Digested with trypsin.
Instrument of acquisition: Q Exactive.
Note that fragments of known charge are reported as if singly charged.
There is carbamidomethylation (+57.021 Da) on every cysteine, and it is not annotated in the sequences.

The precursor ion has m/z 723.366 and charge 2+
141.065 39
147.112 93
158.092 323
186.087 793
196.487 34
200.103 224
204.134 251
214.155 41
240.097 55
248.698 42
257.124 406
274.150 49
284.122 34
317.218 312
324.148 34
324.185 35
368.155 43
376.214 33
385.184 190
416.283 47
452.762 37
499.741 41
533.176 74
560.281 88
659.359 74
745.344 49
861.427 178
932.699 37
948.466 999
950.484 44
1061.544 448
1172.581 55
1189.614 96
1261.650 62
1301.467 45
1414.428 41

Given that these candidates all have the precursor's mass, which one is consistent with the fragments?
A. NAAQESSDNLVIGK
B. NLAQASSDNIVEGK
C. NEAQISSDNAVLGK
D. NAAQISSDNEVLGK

D fits best.

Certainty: 99%
Annotated peaks: 147.112 -> y1 | 204.134 -> y2 | 317.218 -> y3 | 416.283 -> y4 | 861.427 -> y8 | 948.466 -> y9 | 1061.544 -> y10 | 1189.614 -> y11 | 186.087 -> b2 | 257.124 -> b3 | 385.184 -> b4 | 1172.581 -> y11-17 | 240.097 -> b3-17 | 368.155 -> b4-17 | 158.092 -> a2 | 200.103 -> int. AQ